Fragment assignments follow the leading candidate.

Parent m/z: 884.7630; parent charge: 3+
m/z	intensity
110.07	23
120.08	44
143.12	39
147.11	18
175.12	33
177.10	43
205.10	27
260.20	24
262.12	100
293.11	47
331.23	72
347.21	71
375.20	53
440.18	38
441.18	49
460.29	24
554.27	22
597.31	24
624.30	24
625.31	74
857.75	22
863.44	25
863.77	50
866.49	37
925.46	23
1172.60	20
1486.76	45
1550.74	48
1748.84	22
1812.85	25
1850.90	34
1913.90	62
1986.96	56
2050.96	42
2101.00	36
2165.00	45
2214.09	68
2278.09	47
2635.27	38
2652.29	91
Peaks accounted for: y1+ +R 175.12; y11+ 1172.60; y14+ +SYQ 1550.74; y16+ +FD 1812.85; y17+ +T 1913.90; y18+ +H 2050.96; y19+ +N 2165.00; y20+ +L 2278.09; b2+ +GF 205.10; b3+ +G 262.12; b4+ +I 375.20; y14-CH4SO+ 1486.76; y16-CH4SO+ 1748.84; y18-CH4SO+ 1986.96; y19-CH4SO+ 2101.00; y20-CH4SO+ 2214.09; a2+ 177.10; a4+ 347.21; p+ 2652.29; imm H 110.07; imm F 120.08
Top hit: GFGILNHTFDSYQPM[+15.9949]QAGQVGGRR
Estimated confidence: 90%
Next best: none close
PTMs: oxidation on M15; Chemical formula: C115H174N36O35S; Calculated monoisotopic mass: 2651.2663 Da; Share of listed intensity explained: 59%; Cleavages seen: 10 of 23; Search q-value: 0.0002; Protein: Large ribosomal subunit assembly factor BipA (bipA, O07631); Location: 463-486; Taxon: Bacillus subtilis

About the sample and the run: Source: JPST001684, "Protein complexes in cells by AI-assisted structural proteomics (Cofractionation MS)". The sample is from Bacillus subtilis subsp. subtilis str. 168. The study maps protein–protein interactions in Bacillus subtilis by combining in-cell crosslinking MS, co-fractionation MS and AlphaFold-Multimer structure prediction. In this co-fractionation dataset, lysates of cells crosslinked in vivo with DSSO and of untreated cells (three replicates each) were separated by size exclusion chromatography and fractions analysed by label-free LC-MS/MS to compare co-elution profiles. Sample details: strain: 168. Protease used: trypsin. Spectrometer: Q Exactive.